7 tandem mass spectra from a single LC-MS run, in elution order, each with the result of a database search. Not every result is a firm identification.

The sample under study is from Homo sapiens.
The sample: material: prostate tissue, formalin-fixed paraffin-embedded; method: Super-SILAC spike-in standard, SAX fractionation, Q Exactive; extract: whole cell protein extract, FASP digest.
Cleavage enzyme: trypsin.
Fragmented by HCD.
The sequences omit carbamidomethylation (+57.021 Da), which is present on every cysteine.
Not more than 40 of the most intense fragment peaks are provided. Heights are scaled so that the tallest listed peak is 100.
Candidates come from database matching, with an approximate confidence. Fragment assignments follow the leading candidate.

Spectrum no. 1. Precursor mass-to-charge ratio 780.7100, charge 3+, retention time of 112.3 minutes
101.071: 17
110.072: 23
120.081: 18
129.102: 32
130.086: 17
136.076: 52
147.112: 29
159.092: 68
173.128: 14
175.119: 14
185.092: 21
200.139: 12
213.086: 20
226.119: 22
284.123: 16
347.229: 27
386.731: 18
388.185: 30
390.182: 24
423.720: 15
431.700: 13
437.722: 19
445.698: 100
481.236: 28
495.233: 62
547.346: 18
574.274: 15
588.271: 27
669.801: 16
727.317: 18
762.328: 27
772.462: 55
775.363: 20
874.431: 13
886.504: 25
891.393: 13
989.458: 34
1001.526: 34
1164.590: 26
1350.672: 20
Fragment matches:
147.112	y1
347.229	y3
547.346	y5
772.462	y7
386.731	y7^2+
886.504	y8
1001.526	y9
1164.590	y10
1350.672	y11
213.086	b2
284.123	b3
762.328	b7
445.698	b8^2+
989.458	b9
495.233	b9^2+
588.271	b10^2+
669.801	b11^2+
727.317	b12^2+
129.102	y1-H2O
130.086	y1-NH3
185.092	a2
226.119	internal-PQ
101.071	immonium Q
110.072	immonium H
120.081	immonium F
136.076	immonium Y
159.092	immonium W
Best candidate: DPAGHFHQVWYDNPQSISLK selected as M+1
Probability correct: 0.90
Other contenders: -
Elemental formula: C107H151N29O31 | Monoisotopic mass: 2338.1131 Da | Matched intensity: 79% | Organism: Homo sapiens

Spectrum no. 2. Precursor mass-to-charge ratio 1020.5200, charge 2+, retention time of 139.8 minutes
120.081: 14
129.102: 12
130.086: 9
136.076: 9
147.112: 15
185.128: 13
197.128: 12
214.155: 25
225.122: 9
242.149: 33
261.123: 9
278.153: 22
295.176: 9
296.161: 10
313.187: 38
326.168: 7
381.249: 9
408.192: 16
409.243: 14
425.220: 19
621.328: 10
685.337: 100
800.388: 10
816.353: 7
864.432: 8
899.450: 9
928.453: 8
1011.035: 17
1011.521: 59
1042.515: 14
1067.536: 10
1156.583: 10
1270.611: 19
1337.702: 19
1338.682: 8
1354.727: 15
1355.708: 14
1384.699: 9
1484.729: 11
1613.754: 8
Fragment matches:
147.112	y1
278.153	y2
425.220	y3
685.337	y5
928.453	y7
1156.583	y9
1384.699	y11
864.432	y14^2+
242.149	b2
313.187	b3
1355.708	b12
129.102	y1-H2O
130.086	y1-NH3
261.123	y2-NH3
408.192	y3-NH3
225.122	b2-NH3
295.176	b3-H2O
296.161	b3-NH3
409.243	b4-NH3
1337.702	b12-H2O
1338.682	b12-NH3
214.155	a2
1011.521	p-H2O^2+
185.128	internal-LA
120.081	immonium F
136.076	immonium Y
Best candidate: QLALETIDIN(deam)KDPYFMK
Probability correct: 0.80
Other contenders: QLALETIDINKDPYFMK selected as M+1, probability 0.15
Organism: Homo sapiens

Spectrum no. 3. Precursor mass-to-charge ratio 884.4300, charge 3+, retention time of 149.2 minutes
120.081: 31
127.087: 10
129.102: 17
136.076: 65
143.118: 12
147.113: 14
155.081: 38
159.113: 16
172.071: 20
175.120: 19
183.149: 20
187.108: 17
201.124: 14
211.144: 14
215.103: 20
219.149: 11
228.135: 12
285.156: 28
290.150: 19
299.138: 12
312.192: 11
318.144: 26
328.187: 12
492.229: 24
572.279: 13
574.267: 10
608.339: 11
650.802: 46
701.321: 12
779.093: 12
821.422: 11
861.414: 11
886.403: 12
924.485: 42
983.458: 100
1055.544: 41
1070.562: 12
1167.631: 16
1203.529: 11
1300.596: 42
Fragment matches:
175.120	y1
572.279	y4
701.321	y5
886.403	y7
983.458	y8
492.229	y8^2+
1203.529	y10
1300.596	y11
650.802	y11^2+
172.071	b2
285.156	b3
608.339	b6-NH3
127.087	internal-PG-CO
155.081	internal-PG
183.149	internal-PL-CO
211.144	internal-PL
228.135	internal-NI
312.192	internal-PLT
318.144	internal-PGY
136.076	immonium Y
Best candidate: GNILNLN(deam)GAGDPLTPGYPANEYAYR
Probability correct: 0.70
Other contenders: GNILN(deam)LNGAGDPLTPGYPANEYAYR, probability 0.15
Organism: Homo sapiens

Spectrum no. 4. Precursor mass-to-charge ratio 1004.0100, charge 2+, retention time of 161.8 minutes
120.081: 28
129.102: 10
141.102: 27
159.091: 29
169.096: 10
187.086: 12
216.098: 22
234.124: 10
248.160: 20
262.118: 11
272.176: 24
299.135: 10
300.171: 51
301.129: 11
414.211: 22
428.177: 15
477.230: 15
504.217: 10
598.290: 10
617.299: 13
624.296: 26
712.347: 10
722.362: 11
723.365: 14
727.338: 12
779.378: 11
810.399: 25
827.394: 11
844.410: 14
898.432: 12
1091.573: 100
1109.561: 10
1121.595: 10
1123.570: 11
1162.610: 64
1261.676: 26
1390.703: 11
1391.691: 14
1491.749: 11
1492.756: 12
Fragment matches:
248.160	y2
477.230	y4
624.296	y5
723.365	y6
810.399	y7
1091.573	y10
1162.610	y11
1261.676	y12
1390.703	y13
1491.749	y14
300.171	b2
414.211	b3
844.410	b7
129.102	y1-H2O
598.290	b5-H2O
727.338	b6-H2O
827.394	b7-NH3
898.432	b8-NH3
272.176	a2
141.102	internal-AP-CO
169.096	internal-AP
216.098	internal-NT
234.124	internal-FN-CO
262.118	internal-FN
301.129	internal-WN
120.081	immonium F
159.091	immonium W
1492.756	y14 isotope
Best candidate: LWNTTEVAPALSVFNDTK selected as M+1
Probability correct: 0.90
Other contenders: -
Elemental formula: C91H140N22O29 | Monoisotopic mass: 2005.0157 Da | Matched intensity: 82% | Organism: Homo sapiens

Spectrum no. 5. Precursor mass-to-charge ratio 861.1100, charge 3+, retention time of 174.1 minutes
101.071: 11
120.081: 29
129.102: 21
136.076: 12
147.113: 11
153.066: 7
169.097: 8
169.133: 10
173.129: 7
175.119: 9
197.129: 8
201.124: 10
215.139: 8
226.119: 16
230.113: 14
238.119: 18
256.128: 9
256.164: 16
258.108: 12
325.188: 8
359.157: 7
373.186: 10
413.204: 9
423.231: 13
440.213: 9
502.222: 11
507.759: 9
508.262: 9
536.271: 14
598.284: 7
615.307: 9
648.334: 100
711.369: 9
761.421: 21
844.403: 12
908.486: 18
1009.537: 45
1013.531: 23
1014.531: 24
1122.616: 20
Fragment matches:
147.113	y1
648.334	y5
761.421	y6
908.486	y7
1009.537	y8
1122.616	y9
258.108	b2
359.157	b3
844.403	b8
129.102	y1-H2O
440.213	b4-H2O
598.284	b6-H2O
711.369	b7-H2O
101.071	a1
230.113	a2
173.129	internal-TV-CO
197.129	internal-TL-H2O
201.124	internal-TV
215.139	internal-TL
226.119	internal-PQ
373.186	internal-PQF
120.081	immonium F
Best candidate: QETVGTLDLGGASTQITFLPQFEK selected as M+1
Probability correct: 0.90
Other contenders: -
Elemental formula: C115H182N28O39 | Monoisotopic mass: 2579.3119 Da | Matched intensity: 65% | Organism: Homo sapiens

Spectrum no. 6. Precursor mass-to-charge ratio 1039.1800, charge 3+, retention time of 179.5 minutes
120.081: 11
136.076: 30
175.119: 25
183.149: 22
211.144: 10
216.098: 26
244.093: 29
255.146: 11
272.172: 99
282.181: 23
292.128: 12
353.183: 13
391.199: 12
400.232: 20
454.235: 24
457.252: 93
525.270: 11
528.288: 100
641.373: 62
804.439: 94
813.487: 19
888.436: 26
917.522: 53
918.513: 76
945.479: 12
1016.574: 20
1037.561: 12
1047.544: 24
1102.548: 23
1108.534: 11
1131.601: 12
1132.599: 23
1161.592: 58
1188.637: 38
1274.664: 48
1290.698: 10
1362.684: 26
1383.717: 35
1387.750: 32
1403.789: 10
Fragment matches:
175.119	y1
272.172	y2
400.232	y3
457.252	y4
528.288	y5
641.373	y6
804.439	y7
917.522	y8
1188.637	y11
244.093	b2
454.235	b4
525.270	b5
888.436	b8
945.479	b9
1108.534	b10
255.146	y2-NH3
216.098	a2
183.149	internal-PL-CO
211.144	internal-PL
282.181	internal-PLA
136.076	immonium Y
Best candidate: NEPLASYLGYTVN(deam)SATASSGDVLYIAGQPR
Probability correct: 0.65
Other contenders: NEPLASYLGYTVNSATASSGDVLYIAGQPR selected as M+1, probability 0.35
Organism: Homo sapiens

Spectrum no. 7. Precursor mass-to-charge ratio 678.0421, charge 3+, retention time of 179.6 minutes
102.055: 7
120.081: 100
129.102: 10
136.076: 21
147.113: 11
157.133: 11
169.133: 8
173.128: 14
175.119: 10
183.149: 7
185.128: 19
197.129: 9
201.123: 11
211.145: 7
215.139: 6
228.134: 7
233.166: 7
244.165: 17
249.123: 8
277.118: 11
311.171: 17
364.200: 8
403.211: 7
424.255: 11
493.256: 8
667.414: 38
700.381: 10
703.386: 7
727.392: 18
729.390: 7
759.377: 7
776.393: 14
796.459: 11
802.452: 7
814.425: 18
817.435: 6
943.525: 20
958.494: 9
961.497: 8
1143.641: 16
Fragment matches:
147.113	y1
244.165	y2
667.414	y6
796.459	y7
943.525	y8
1143.641	y10
185.128	b2
776.393	b8
129.102	y1-H2O
958.494	b10-H2O
157.133	a2
169.133	internal-PV-CO
173.128	internal-IS-CO
183.149	internal-LP-CO
197.129	internal-PV
201.123	internal-IS
211.145	internal-LP
228.134	internal-NL
249.123	internal-FE-CO
277.118	internal-FE
311.171	internal-PVN
424.255	internal-PVNL
102.055	immonium E
120.081	immonium F
136.076	immonium Y
Best candidate: IAASYGNVISIFEPVNLPK
Probability correct: 0.90
Other contenders: -
Elemental formula: C95H150N22O27 | Monoisotopic mass: 2031.1041 Da | Mass error: +0.2 ppm | Matched intensity: 75% | Organism: Homo sapiens